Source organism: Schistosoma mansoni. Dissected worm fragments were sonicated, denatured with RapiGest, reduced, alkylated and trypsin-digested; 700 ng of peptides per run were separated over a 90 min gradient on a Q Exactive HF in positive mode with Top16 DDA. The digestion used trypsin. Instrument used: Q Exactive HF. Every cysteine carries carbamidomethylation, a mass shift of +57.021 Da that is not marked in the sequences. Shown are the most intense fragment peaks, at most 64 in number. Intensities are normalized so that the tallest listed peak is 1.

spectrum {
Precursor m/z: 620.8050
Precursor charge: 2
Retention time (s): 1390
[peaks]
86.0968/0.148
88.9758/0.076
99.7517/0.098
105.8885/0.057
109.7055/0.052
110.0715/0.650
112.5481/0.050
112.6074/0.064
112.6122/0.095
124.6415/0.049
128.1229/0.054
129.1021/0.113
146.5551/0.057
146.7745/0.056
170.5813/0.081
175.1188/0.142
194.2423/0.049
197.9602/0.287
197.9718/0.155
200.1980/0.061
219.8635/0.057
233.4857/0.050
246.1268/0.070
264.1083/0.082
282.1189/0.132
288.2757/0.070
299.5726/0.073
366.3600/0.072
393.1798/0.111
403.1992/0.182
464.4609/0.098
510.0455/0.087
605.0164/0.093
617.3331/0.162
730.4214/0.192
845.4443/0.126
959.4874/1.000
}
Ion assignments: 86.0968 imm(L/I); 110.0715 imm(H); 175.1188 y1; 264.1083 b3-H2O; 282.1189 b3; 617.3331 y5; 730.4214 y6; 845.4443 y7; 959.4874 y8
Likeliest peptide: SGHNDLSNIQR
Match confidence: 99%
Formula: C49H81N19O19
Precursor error: -0.1 ppm
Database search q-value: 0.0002
Protein match: HTH La-type RNA-binding domain-containing protein (A0A3Q0KII0)
Location: 18-28
Organism: Schistosoma mansoni